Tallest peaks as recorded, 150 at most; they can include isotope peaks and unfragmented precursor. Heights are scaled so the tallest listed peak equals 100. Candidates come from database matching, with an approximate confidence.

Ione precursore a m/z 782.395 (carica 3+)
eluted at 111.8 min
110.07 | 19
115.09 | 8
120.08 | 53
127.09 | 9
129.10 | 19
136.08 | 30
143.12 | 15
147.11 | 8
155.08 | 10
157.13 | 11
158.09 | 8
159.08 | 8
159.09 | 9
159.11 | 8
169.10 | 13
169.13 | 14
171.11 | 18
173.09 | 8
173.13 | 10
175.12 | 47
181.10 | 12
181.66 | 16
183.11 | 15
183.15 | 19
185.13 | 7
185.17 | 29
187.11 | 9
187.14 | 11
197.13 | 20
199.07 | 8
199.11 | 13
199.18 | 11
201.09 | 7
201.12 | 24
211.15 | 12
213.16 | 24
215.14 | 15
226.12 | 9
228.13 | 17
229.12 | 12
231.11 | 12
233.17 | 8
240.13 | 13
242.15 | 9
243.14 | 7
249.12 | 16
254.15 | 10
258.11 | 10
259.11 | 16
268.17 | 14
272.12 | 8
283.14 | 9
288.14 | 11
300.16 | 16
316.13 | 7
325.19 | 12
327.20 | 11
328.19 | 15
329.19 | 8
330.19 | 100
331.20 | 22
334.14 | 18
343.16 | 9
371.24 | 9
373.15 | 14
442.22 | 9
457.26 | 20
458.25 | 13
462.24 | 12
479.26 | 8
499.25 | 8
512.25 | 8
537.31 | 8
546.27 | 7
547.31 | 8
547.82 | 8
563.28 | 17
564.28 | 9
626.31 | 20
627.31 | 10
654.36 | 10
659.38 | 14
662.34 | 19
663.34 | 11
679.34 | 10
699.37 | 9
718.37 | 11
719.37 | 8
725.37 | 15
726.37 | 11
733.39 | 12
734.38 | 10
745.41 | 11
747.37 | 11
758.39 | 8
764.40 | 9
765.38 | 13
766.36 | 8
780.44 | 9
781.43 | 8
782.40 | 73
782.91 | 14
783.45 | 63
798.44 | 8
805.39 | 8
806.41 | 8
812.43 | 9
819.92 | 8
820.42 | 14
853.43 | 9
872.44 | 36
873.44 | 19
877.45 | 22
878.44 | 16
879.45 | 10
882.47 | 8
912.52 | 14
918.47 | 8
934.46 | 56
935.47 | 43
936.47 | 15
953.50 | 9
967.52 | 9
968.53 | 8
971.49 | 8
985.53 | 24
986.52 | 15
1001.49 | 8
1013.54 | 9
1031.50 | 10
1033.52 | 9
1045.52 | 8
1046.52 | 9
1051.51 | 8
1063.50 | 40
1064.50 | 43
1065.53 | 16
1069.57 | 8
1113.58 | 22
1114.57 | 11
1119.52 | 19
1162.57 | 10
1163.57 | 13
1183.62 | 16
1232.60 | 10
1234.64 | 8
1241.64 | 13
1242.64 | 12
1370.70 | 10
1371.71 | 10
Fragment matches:
y1 +R 175.12
y4 +EAH 512.25
y5 +N 626.31
y6 +V 725.37
y7 +F 872.44
y8 +I 985.53
y9 +Q 1113.58
y10 +Q 1241.64
y11 +E 1370.70
b3 +EFG 334.14
b12 1232.60
y1-NH3 158.09
y8-H2O 967.52
y12-H2O++ 733.39
b2-H2O 259.11
b3-H2O 316.13
b4-H2O 373.15
a2 249.12
internal GGL 228.13
internal GPI 268.17
internal VNE 343.16
internal IEQQ 499.25
imm(H) 110.07
imm(F) 120.08
y5 M+1 627.31
y6 M+1 726.37
y7 M+1 873.44
y8-H2O M+1 968.53
y8 M+1 986.52
y9 M+1 1114.57
y10 M+1 1242.64
Sequences that fit:
1) EFGGLGFGPIEQQIFVNEAHR	0.90
Modified residues: none; Theoretical neutral mass: 2344.1600 Da; Share of listed intensity explained: 23%; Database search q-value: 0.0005; Taxon: Mycobacterium tuberculosis; Observed mass: 2344.163 Da; Residues whose order the peaks leave open: E1-G3, G4-I10, E18-H20

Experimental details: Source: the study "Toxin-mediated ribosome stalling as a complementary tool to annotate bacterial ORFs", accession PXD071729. Species sampled: Mycobacterium tuberculosis H37Rv. Proteins were proteolysed with trypsin. Which instrument? Orbitrap Eclipse.